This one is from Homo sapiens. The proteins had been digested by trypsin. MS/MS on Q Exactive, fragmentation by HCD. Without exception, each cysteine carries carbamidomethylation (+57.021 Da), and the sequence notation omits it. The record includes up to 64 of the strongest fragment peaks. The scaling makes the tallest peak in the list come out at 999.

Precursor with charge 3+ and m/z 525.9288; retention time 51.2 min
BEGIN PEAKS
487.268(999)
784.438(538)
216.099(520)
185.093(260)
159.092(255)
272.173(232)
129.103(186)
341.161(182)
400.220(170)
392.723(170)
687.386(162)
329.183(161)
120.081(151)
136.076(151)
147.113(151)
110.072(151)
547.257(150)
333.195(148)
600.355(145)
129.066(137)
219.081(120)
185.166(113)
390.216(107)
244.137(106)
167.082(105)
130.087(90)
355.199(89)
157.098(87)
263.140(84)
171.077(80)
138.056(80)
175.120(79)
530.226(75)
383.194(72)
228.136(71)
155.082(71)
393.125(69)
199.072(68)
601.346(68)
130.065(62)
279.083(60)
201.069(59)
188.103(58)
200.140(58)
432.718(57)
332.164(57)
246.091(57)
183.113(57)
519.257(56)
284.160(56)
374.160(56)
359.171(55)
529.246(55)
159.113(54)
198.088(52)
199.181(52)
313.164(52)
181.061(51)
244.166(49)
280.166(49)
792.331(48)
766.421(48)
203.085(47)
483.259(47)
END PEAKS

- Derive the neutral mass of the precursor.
  Using (m/z − 1.00728) × 3, the mass is 1574.765 Da.

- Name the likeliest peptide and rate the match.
  TNLAM(+15.99)MNPSLPGWK (98%)

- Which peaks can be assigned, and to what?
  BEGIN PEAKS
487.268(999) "y4"
784.438(538) "y7"
216.099(520) "b2"
185.093(260) "internal PS"
159.092(255) "imm W"
272.173(232) "unassigned"
129.103(186) "y1-H2O"
341.161(182) "internal PGW"
400.220(170) "b4"
392.723(170) "y7++"
687.386(162) "y6"
329.183(161) "b3"
120.081(151) "unassigned"
136.076(151) "unassigned"
147.113(151) "y1"
110.072(151) "unassigned"
547.257(150) "b5"
333.195(148) "y2"
600.355(145) "y5"
129.066(137) "unassigned"
219.081(120) "internal AM(+15.99)"
185.166(113) "unassigned"
390.216(107) "y3"
244.137(106) "y4++"
167.082(105) "internal PS-H2O"
130.087(90) "y1-NH3"
355.199(89) "internal SLPG"
157.098(87) "internal PS-CO"
263.140(84) "unassigned"
171.077(80) "unassigned"
138.056(80) "unassigned"
175.120(79) "unassigned"
530.226(75) "b5-NH3"
383.194(72) "b4-NH3"
228.136(71) "internal NL"
155.082(71) "internal PG"
393.125(69) "internal M(+15.99)MN"
199.072(68) "b2-NH3"
601.346(68) "unassigned"
130.065(62) "unassigned"
279.083(60) "internal M(+15.99)M"
201.069(59) "unassigned"
188.103(58) "a2"
200.140(58) "internal NL-CO"
432.718(57) "unassigned"
332.164(57) "internal LAM(+15.99)"
246.091(57) "internal MN"
183.113(57) "unassigned"
519.257(56) "unassigned"
284.160(56) "unassigned"
374.160(56) "unassigned"
359.171(55) "unassigned"
529.246(55) "b5-H2O"
159.113(54) "unassigned"
198.088(52) "b2-H2O"
199.181(52) "unassigned"
313.164(52) "unassigned"
181.061(51) "unassigned"
244.166(49) "unassigned"
280.166(49) "unassigned"
792.331(48) "unassigned"
766.421(48) "y7-H2O"
203.085(47) "unassigned"
483.259(47) "b5-CH4SO"
END PEAKS

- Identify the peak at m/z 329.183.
  The peak at m/z 329.183 is b3: the first 3 residues (TNL), charge 1+.

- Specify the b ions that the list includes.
  b2, b3, b4 and b5.

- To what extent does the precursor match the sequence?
  By calculation the m/z is 525.9268, which means an error of +3.8 ppm.

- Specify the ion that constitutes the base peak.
  m/z 487.268 = y4; the last 4 residues (PGWK), charge 1+.